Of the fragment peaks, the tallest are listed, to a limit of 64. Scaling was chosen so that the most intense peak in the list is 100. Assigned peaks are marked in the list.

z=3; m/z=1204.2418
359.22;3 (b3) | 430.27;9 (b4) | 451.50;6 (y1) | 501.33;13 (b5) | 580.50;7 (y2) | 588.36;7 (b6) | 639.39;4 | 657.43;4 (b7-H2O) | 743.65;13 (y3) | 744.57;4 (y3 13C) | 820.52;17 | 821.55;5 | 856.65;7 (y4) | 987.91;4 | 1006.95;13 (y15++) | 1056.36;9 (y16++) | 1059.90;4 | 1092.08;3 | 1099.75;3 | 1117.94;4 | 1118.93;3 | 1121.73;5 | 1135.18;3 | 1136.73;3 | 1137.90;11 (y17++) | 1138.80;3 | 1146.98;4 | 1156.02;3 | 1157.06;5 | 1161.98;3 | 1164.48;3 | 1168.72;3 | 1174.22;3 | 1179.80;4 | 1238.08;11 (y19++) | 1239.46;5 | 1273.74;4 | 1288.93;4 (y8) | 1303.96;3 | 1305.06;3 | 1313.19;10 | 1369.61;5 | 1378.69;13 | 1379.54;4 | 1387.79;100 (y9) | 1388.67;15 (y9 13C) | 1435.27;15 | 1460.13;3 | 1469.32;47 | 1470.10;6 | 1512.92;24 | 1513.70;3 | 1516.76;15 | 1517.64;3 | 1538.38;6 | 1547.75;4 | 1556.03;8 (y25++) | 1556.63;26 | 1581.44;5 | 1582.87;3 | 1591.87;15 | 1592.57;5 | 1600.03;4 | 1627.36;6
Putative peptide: (+42.01)-MNAAASSYPMASLYVGDLHSDVTEAMLYEK(+304.21) [probable]
Modifications: acetylation on the N-terminus and a TMTpro tag on K30
Share of listed intensity explained: 43%
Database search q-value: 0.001
Protein: Polyadenylate-binding protein 4 (PABPC4, Q13310)
Taxon: Homo sapiens
Order not shown by the fragments: M1-A3, S7-A11, S12-L13, G16-D21, T23-M26

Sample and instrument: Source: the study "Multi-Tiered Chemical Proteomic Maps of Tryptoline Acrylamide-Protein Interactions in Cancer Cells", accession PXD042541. Sample origin: Homo sapiens. Sample conditions: strain: Ramos; material: cells. Protease: trypsin. Which fragmentation method? CID. Fragment masses are of low resolution, good to about 0.5 m/z.